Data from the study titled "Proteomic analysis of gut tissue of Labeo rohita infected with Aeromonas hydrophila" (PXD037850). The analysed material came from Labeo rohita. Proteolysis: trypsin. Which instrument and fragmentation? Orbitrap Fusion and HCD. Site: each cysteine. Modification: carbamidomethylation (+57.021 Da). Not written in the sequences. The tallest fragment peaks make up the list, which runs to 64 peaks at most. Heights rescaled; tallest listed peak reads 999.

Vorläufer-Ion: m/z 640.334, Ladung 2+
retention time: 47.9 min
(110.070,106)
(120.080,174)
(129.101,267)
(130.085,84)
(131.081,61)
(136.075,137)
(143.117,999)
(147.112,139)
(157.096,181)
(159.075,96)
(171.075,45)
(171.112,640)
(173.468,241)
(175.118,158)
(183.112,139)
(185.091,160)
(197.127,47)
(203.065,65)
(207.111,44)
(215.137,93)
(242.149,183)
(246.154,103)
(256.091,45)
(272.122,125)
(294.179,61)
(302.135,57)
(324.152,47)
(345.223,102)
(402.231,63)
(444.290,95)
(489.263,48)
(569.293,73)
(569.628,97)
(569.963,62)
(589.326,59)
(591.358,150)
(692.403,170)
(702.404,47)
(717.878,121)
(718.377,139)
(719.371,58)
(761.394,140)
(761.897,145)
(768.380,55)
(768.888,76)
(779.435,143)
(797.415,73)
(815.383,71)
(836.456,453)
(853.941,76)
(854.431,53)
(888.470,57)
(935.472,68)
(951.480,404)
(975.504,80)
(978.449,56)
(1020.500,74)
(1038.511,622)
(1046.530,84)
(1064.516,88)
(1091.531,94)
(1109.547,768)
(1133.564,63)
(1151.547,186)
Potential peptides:
1) AVASDGSTFVVAR: 99%
Theoretical neutral mass: 1278.6568 Da; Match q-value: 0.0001; Organism: Labeo rohita; Observed mass: 1278.653 Da; Order not fixed by the main ion series: A1-V2
Peaks accounted for: 120.08 is imm. F, 131.08 is internal AS-CO, 143.12 is a2, 159.08 is internal AS, 171.11 is b2, 175.12 is y1, 203.07 is internal SD, 242.15 is b3, 246.15 is y2, 345.22 is y3, 444.29 is y4, 591.36 is y5, 692.40 is y6, 779.44 is y7, 836.46 is y8, 951.48 is y9, 1020.50 is y10-H2O, 1038.51 is y10, 1091.53 is y11-H2O, 1109.55 is y11